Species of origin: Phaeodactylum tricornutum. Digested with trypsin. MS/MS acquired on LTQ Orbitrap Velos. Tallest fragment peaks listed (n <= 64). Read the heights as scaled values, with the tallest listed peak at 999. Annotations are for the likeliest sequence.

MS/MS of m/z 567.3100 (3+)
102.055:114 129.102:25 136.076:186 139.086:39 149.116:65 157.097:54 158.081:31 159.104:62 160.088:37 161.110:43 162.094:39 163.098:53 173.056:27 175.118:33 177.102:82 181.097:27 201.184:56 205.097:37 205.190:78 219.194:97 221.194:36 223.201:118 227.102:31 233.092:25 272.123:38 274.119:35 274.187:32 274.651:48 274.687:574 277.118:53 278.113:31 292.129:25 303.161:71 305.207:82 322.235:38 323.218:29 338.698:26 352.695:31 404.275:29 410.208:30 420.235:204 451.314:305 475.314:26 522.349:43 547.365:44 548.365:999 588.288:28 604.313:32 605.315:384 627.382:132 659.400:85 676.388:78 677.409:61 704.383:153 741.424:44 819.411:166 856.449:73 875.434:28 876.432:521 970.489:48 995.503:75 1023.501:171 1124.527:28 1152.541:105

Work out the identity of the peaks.
451.31 -> y1 | 548.37 -> y2 | 274.69 -> y2^2 | 677.41 -> y3 | 420.24 -> b1 | 605.32 -> b3 | 704.38 -> b4 | 819.41 -> b5 | 876.43 -> b6 | 1023.50 -> b7 | 1152.54 -> b8 | 659.40 -> y3-H2O | 588.29 -> b3-NH3 | 676.39 -> a4 | 995.50 -> a7 | 129.10 -> GV-CO internal | 157.10 -> GV internal | 173.06 -> DG internal | 177.10 -> GF-CO internal | 205.10 -> GF internal | 227.10 -> EP internal | 272.12 -> GVD internal | 277.12 -> FE internal | 102.06 -> immonium E

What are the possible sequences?
#1 [+304.2054]-DQGVDGFEPK[+304.2054] [0.99]

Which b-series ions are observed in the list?
b1, b3, b4, b5, b6, b7 and b8.

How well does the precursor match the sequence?
Against the calculated m/z of 567.3086, the error is +2.6 ppm.

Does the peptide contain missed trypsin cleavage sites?
No missed sites.

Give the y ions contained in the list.
y1, y2 and y3.